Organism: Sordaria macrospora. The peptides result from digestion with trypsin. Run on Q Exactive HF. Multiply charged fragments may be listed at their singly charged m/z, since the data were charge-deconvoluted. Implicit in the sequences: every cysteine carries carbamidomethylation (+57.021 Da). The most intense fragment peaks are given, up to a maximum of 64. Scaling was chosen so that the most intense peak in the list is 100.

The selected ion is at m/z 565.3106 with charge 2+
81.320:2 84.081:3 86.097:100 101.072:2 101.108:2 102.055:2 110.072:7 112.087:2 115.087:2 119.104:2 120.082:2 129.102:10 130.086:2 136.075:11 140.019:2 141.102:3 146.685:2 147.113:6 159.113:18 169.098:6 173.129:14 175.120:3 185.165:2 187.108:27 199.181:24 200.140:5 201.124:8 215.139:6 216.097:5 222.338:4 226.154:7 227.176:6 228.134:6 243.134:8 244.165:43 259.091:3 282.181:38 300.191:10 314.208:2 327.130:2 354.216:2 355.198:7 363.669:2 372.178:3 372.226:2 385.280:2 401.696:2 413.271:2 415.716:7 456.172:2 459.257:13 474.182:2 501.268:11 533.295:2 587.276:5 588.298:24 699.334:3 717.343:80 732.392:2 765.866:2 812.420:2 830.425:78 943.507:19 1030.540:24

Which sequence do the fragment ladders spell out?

Precursor: m/z 565.3106; charge: 2+; neutral mass: 1128.607 Da.

In the y series, reading runs from the C-terminus and begins at water plus a proton (19.018):
y1 147.113: +128.095 = K
y2 244.165: +97.052 = P
y3 372.226: +128.061 = Q
y4 459.257: +87.031 = S
y5 588.298: +129.041 = E
y6 717.343: +129.045 = E
y7 830.425: +113.082 = L/I
y8 943.507: +113.082 = L/I
y9 1030.540: +87.033 = S
The last y ion falls 99.07 short of MH+, which corresponds to V

b series (read from the N-terminus; start 1.007, a proton):
b2 187.108: +186.101 = a gap that could be S + V
b3 300.191: +113.083 = L/I
b4 413.271: +113.080 = L/I

Calculated mass 1128.603 Da; matched peptide VSIIEESQPK. Telling L from I takes more than these masses.

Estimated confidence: confident
Assigned peaks: immonium K-NH3 at 84.081, immonium L/I at 86.097, immonium Q at 101.072, immonium K at 101.108, immonium E at 102.055, y(1)-H2O at 129.102, y(1)-NH3 at 130.086, y(1) at 147.113, a(2) at 159.113, b(2)-H2O at 169.098, int SI-CO at 173.129, b(2) at 187.108, int II-CO at 199.181, int SI at 201.124, int IE-CO at 215.139, int SQ at 216.097, y(2)-H2O at 226.154, int II at 227.176, int IE at 243.134, y(2) at 244.165, int EE at 259.091, b(3)-H2O at 282.181, b(3) at 300.191, int SII at 314.208, y(3)-H2O at 354.216, y(3)-NH3 at 355.198, int IEE at 372.178, y(3) at 372.226, a(4) at 385.280, b(4) at 413.271, y(7)++ at 415.716, y(4) at 459.257, int EESQ at 474.182, y(5) at 588.298, y(6)-H2O at 699.334, y(6) at 717.343, y(7)-H2O at 812.420, y(7) at 830.425, y(8) at 943.507, y(9) at 1030.540